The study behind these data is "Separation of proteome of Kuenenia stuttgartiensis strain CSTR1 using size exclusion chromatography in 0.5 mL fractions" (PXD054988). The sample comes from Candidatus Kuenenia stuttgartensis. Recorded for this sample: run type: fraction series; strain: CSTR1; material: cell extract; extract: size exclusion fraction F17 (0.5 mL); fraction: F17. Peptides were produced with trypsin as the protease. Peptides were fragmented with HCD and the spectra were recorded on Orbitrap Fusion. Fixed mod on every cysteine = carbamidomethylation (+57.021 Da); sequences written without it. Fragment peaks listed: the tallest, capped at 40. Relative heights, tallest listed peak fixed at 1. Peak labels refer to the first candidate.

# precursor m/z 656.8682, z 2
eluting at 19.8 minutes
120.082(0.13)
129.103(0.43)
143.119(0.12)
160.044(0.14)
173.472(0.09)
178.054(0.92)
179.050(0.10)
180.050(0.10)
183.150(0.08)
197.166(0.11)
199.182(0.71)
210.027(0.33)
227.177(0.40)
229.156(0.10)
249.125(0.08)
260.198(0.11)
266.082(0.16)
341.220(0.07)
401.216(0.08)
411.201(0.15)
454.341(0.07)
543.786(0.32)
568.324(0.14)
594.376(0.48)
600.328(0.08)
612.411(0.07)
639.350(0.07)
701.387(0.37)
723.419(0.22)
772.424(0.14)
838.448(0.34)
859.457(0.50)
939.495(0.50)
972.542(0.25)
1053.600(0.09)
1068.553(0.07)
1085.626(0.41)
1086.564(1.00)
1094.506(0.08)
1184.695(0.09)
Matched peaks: 120.082 [imm(F)], 129.103 [y1-H2O], 199.182 [a2], 227.177 [b2], 249.125 [internal FT], 341.220 [y3], 543.786 [y9 2+], 594.376 [y5], 600.328 [y10 2+], 723.419 [y6], 838.448 [y7], 939.495 [y8], 1068.553 [y9-H2O], 1086.564 [y9]
Rank 1: IIFTDEPRPPK
Assignment confidence: 0.99
PTMs: none; Mass error: +2.4 ppm; Cleavages seen: 7 of 10; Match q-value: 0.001; Species: Kuenenia stuttgartiensis; Precursor neutral mass: 1311.722 Da; Residues the ladder does not order: P7-R8, P9-K11